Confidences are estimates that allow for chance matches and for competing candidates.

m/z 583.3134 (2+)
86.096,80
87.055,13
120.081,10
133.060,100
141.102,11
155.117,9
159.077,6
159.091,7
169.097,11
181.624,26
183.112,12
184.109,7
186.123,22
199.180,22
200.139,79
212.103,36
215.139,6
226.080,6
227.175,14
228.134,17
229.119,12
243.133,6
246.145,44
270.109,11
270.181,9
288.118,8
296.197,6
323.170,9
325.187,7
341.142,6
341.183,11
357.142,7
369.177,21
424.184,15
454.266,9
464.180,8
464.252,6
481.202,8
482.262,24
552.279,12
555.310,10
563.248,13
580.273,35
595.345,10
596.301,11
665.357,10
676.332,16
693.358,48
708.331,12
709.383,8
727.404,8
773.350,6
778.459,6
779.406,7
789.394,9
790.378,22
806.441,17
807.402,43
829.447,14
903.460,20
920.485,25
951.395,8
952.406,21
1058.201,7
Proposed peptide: NLPNPDGVLIN
Confidence: very high
Could also be: none found
Modified residues: none
Chemical formula: C51H84N14O17
Theoretical neutral mass: 1164.6139 Da
Matched intensity: 64%
Precursor neutral mass: 1164.612 Da
Peak assignments:
y1 133.060
y2 246.145
y7 727.404
b2 228.134
b3 325.187
b7 708.331
b8 807.402
b9 920.485
y2-NH3 229.119
y7-H2O 709.383
b8-H2O 789.394
b8-NH3 790.378
b9-NH3 903.460
a1 87.055
a2 200.139
a8 779.406
int(PN-CO) 184.109
int(LI-CO) 199.180
int(PN) 212.103
int(LI) 227.175
int(PDG) 270.109
int(GVL) 270.181
int(PDGV) 369.177
int(PNPD) 424.184
int(PNPDG) 481.202
int(PDGVL) 482.262
int(PNPDGV) 580.273
int(PDGVLI) 595.345
immonium L/I 86.096

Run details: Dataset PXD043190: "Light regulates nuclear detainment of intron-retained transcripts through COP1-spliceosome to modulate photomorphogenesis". The specimen is from Arabidopsis thaliana. Recorded for this sample: genotype: DCS1 overexpression (YFP tag); treatment: immunoprecipitation bait DCS1 (YFP tag). Peptides were produced with trypsin as the protease. Instrument: Orbitrap Fusion (fragmentation by HCD).